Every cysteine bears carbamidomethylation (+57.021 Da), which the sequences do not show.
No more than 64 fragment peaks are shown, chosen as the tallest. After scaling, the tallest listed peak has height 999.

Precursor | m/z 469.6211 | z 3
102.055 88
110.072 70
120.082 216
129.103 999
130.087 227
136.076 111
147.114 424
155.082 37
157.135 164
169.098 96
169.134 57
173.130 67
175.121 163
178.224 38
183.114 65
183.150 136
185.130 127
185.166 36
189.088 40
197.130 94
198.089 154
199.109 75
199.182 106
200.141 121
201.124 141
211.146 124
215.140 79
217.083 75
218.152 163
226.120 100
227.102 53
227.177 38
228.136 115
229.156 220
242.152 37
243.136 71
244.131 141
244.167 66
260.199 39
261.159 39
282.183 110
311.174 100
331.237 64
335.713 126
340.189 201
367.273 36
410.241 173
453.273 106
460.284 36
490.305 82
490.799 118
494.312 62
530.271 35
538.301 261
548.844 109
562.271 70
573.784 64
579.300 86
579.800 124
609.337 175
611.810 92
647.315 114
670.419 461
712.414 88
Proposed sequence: QS(-h2o)IVQAKPLEIAK
How sure: likely, 70%
Other possibilities: other (long shot, 30%)
Observed mass: 1405.841 Da
Peak labels:
y1	147.114
y2	218.152
y3	331.237
y4	460.284
y6	670.419
y6(2+)	335.713
y10(2+)	548.844
b2	198.089
b3	311.174
b4	410.241
b5	538.301
b6	609.337
y1-H2O	129.103
y1-NH3	130.087
y2-H2O	200.141
y2-NH3	201.124
y9-H2O(2+)	490.305
y9-NH3(2+)	490.799
internal S(-h2o)IV	282.183
internal PLE	340.189
internal PLEI	453.273
Imm-E	102.055

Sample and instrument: Experimental condition: run type: standard; material: synthetic tryptic peptide pool. Instrument used: Orbitrap Fusion ETD. Fragmentation used: HCD. The peptides are synthetic standards.